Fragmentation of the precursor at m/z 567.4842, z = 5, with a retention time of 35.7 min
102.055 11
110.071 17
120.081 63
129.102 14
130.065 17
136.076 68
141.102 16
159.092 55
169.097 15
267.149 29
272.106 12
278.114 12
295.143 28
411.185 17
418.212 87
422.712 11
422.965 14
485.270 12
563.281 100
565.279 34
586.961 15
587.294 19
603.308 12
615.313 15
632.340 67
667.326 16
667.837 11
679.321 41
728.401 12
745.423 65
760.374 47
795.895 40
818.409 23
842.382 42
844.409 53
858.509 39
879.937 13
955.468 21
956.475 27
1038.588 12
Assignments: y12++ (667.326), y13++ (760.374), y14++ (795.895), y15++ (844.409), y15+++ (563.281), y16++ (879.937), y16+++ (586.961), b2 (295.143), b7 (818.409), y1-H2O (129.102), a2 (267.149), internal AP-CO (141.102), internal AP (169.097), internal PPSE (411.185), Imm-E (102.055), Imm-H (110.071), Imm-F (120.081), Imm-W (159.092), y16+++ M+1 (587.294)
Peptide matches:
* FFLPPSEWAAPAWELRGDEAHHAAK - 0.90
Calculated monoisotopic mass: 2832.3772 Da; Mass error: +2.6 ppm; Matched intensity: 48%; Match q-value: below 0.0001; Protein match: Ribosomal RNA small subunit methyltransferase E (Amuc_1461, B2UL10); Species: Akkermansia muciniphila

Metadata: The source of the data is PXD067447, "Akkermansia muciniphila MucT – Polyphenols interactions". Source species: Akkermansia muciniphila ATCC BAA-835. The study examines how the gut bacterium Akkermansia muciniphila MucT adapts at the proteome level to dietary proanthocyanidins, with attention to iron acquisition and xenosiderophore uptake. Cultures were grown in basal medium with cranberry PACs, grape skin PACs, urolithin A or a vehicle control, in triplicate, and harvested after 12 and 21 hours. Recorded for this sample: strain: MucT (ATCC BAA-835); material: cells; medium: basal medium; treatment: vehicle control; time: 21 h. Peptides were produced with trypsin as the protease. Fragment spectra were generated by HCD and measured on Orbitrap Exploris 480.